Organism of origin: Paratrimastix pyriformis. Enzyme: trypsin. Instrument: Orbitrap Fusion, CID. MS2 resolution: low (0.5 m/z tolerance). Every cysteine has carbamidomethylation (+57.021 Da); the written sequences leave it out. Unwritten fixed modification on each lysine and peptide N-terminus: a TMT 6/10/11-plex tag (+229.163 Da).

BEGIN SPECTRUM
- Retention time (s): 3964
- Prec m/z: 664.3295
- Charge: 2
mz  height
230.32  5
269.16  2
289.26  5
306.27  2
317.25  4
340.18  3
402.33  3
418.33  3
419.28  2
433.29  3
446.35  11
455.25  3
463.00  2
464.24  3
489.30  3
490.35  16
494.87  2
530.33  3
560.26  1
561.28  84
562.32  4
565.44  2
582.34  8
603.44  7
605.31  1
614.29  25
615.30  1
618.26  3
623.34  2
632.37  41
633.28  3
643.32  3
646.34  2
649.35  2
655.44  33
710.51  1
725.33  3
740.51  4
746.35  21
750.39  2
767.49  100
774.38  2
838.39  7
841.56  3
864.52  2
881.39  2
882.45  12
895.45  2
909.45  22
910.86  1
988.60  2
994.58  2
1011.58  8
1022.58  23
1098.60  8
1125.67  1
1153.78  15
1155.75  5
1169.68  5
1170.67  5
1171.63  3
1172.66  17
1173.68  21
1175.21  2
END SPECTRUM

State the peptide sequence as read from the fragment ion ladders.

A neutral mass of 1326.644 Da follows from the precursor at m/z 664.3295 with charge 2+.

y ladder from the C-terminus, baseline water + proton = 19.018:
y2 306.27: +287.25 = a gap consistent with M + R, or T + W
y4 582.34: +276.07 = a gap consistent with E + F, or E + M(+15.99), or L/I + Y
y6 767.49: +185.15 = a gap consistent with A + N, or G + Q
y7 882.45: +114.96 = D
y8 1011.58: +129.13 = E
From the end of the y ladder to the whole peptide (MH+): 316.07 = S with the terminal +229.16

b series read N-terminus first; origin at a proton (1.007):
b1 317.25: +316.24 = S with the terminal +229.16
b2 446.35: +129.10 = E
b3 561.28: +114.93 = D
b4 618.26: +56.98 = G
b5 746.35: +128.09 = Q
b6 909.45: +163.10 = Y
b7 1022.58: +113.13 = L/I
b8 1153.78: +131.20 = M
From: last b ion; to: whole peptide (MH+ - H2O); difference: 155.86 = R

The sequence assigned to this spectrum is SEDGQYLMR, and its computed mass is 1326.644 Da. Caveat: nothing in these steps tells L from I.

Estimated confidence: firm
Assignments:
* 306.27 = y2
* 317.25 = b1
* 402.33 = y3-NH3
* 418.33 = a2
* 446.35 = b2
* 561.28 = b3
* 562.32 = b3 iso1
* 582.34 = y4
* 618.26 = b4
* 655.44 = parent-H2O^2
* 746.35 = b5
* 750.39 = y6-NH3
* 767.49 = y6
* 864.52 = y7-H2O
* 882.45 = y7
* 909.45 = b6
* 1011.58 = y8
* 1022.58 = b7
* 1153.78 = b8